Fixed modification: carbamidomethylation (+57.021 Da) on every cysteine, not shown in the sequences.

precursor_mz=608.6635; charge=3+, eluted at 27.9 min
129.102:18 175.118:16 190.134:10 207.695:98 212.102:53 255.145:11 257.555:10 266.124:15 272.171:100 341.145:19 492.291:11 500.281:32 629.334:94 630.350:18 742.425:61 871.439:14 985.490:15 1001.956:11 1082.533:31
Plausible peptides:
- LHHQLIPNEIEVEPR	99%
PTMs: none
Matched intensity: 74%
Cleavages seen: 7 of 14
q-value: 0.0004
Order taken from the database: L1-I6, E9-I10, V12-E13
Ion assignments:
175.118: y1
212.102: internal PN
255.145: y2-NH3
266.124: internal HQ
272.171: y2
341.145: internal PNE
492.291: internal HQLI
500.281: y4
629.334: y5
742.425: b6
871.439: y7
985.490: y8
1082.533: y9

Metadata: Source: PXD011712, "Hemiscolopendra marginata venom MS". Sample species: Hemiscolopendra marginata. Sample conditions: material: whole venom; treatment: spiked with E. coli protein standards. Proteins were digested with trypsin. The data come from Q Exactive.